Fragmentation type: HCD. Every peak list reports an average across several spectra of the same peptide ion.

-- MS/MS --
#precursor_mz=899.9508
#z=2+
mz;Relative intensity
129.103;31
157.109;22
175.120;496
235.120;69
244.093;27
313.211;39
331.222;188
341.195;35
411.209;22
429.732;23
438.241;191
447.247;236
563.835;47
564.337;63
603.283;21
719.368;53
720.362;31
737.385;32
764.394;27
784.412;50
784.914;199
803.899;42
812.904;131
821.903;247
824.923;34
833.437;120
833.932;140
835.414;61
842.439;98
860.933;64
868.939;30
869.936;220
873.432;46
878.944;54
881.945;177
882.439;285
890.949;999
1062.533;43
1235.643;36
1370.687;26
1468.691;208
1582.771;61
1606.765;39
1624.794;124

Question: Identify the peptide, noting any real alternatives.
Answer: DQITYVADRPGHDRR (0.99)

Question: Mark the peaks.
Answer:
ion	m/z
prec-H2O++	890.949
y1	175.120
y7++	447.247
b13	1468.691
y7-H2O++	438.241
y2	331.222
y14-NH3++	833.932
b14++	812.904
b14	1624.794
y14-H2O++	833.437
y14++	842.439
y6-H2O	719.368
b9	1062.533
b14-H2O++	803.899
y2-H2O	313.211
y6	737.385
b6	720.362
b2	244.093
y1-H2O	157.109
b5-H2O	603.283